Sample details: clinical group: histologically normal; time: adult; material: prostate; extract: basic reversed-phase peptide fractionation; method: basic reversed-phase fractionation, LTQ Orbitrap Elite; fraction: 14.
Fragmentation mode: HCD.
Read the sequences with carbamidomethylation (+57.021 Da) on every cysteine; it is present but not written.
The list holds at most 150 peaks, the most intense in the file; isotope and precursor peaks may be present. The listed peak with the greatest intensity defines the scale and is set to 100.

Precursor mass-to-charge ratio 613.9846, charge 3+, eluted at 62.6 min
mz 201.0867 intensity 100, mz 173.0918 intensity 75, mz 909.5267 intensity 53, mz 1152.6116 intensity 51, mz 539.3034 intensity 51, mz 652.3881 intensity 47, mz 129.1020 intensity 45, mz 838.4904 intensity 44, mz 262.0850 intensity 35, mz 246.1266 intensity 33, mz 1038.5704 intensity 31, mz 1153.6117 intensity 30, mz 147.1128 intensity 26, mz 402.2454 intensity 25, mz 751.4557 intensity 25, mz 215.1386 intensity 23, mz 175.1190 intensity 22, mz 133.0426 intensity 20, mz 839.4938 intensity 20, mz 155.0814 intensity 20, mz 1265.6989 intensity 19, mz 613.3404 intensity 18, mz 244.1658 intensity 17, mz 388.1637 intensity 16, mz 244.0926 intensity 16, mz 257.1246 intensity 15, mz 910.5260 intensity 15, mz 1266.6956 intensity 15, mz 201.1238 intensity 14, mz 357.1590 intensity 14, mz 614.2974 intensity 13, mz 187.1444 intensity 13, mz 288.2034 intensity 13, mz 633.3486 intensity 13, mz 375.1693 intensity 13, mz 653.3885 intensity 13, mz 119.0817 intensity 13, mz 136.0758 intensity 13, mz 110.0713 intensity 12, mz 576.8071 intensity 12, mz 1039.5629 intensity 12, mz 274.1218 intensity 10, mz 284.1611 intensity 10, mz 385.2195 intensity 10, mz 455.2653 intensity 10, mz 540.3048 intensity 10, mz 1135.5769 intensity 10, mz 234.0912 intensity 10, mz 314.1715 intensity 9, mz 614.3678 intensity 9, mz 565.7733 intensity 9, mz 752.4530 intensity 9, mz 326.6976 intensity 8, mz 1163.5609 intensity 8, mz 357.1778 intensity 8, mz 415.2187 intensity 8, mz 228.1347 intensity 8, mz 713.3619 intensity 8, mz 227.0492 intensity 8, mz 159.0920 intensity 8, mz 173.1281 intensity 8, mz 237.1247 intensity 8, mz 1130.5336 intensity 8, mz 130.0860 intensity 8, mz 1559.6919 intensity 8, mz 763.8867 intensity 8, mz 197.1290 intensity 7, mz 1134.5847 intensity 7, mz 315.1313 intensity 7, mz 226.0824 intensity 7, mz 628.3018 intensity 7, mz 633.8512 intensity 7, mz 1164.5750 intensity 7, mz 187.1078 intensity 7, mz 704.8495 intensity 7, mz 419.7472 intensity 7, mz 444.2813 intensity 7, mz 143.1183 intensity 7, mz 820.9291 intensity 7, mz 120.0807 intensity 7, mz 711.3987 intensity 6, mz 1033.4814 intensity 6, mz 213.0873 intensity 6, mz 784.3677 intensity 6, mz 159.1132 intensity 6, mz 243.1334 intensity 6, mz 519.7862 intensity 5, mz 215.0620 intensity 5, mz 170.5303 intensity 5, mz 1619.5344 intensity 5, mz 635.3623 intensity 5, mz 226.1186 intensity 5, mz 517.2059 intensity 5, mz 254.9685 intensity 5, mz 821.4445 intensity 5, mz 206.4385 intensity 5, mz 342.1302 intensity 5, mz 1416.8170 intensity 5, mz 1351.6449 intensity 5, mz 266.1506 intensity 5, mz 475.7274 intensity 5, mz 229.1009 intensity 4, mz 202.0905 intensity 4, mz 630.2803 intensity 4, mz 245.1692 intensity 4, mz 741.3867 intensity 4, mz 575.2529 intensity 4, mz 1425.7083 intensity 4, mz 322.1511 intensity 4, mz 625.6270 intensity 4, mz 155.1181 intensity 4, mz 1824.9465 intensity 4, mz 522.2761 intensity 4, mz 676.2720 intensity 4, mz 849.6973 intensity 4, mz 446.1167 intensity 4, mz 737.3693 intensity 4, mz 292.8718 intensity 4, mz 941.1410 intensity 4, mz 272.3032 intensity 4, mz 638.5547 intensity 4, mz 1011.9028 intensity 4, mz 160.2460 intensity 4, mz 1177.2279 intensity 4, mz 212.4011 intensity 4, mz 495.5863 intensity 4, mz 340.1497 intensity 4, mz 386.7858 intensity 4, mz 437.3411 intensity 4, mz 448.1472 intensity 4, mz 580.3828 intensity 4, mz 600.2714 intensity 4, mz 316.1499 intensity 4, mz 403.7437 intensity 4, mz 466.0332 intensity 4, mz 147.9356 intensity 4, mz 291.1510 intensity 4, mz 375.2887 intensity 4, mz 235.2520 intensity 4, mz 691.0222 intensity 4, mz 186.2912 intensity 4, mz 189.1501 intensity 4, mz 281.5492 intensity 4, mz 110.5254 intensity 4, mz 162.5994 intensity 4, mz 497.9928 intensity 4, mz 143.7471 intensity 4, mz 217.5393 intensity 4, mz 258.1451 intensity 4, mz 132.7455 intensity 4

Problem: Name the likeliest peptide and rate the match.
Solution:
1. AELTCLNEASVLHNLR (confidence 0.99)

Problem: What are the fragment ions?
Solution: 175.1190 -> y1+, 288.2034 -> y2+, 402.2454 -> y3+, 539.3034 -> y4+, 652.3881 -> y5+, 326.6976 -> y5++, 751.4557 -> y6+, 838.4904 -> y7+, 419.7472 -> y7++, 909.5267 -> y8+, 455.2653 -> y8++, 1038.5704 -> y9+, 519.7862 -> y9++, 1152.6116 -> y10+, 576.8071 -> y10++, 1265.6989 -> y11+, 633.3486 -> y11++, 1425.7083 -> y12+, 713.3619 -> y12++, 763.8867 -> y13++, 201.0867 -> b2+, 314.1715 -> b3+, 415.2187 -> b4+, 575.2529 -> b5+, 385.2195 -> y3-NH3+, 522.2761 -> y4-NH3+, 635.3623 -> y5-NH3+, 1134.5847 -> y10-H2O+, 1135.5769 -> y10-NH3+, 704.8495 -> y12-NH3++, 784.3677 -> b7-H2O+, 173.0918 -> a2+, 159.1132 -> int SV-CO, 187.1078 -> int SV, 187.1444 -> int LT-CO, 197.1290 -> int LT-H2O, 215.1386 -> int LT, 226.0824 -> int NE-H2O, 228.1347 -> int LN, 234.0912 -> int TC-CO, 243.1334 -> int EL, 244.0926 -> int NE, 246.1266 -> int CL-CO, 258.1451 -> int ASV, 262.0850 -> int TC, 274.1218 -> int CL, 315.1313 -> int NEA, 357.1590 -> int LTC-H2O, 357.1778 -> int LNE, 375.1693 -> int LTC, 388.1637 -> int CLN, 517.2059 -> int CLNE, 110.0713 -> imm. H, 133.0426 -> imm. C(cam), 202.0905 -> b2+ iso1, 540.3048 -> y4+ iso1, 633.8512 -> y11++ iso1, 653.3885 -> y5+ iso1, 752.4530 -> y6+ iso1, 839.4938 -> y7+ iso1, 910.5260 -> y8+ iso1, 1153.6117 -> y10+ iso1, 1266.6956 -> y11+ iso1

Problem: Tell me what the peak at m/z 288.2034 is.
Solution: The peak at m/z 288.2034 belongs to y2+, i.e. the last 2 residues (LR), charge 1+.